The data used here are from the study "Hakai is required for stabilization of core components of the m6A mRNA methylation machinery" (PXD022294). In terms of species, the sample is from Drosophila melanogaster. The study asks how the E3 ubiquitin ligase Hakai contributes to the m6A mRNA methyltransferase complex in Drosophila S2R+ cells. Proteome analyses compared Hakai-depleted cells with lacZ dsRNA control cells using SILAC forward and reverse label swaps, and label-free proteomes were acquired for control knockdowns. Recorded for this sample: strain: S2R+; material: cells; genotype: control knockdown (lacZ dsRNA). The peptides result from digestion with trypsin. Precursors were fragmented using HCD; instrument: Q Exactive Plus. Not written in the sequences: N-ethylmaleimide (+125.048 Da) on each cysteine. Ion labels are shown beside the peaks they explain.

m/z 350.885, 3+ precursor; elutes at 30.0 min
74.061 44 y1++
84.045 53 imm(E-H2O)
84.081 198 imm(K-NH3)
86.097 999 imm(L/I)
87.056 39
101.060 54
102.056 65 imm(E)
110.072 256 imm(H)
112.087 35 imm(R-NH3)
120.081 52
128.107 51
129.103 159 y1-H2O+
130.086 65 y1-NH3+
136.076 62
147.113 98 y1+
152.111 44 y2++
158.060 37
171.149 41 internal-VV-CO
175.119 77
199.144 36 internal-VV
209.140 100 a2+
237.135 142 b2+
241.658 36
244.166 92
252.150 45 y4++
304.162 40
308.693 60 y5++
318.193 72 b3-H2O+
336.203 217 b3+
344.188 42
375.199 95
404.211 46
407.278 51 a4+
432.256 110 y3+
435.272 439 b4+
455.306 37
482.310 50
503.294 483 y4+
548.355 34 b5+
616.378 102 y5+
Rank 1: HVVVIAERK - 99%
Elemental formula: C47H83N15O12 | Calculated mass: 1049.6346 Da | Cleavages seen: 7 of 8 | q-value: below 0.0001 | Neutral mass: 1049.633 Da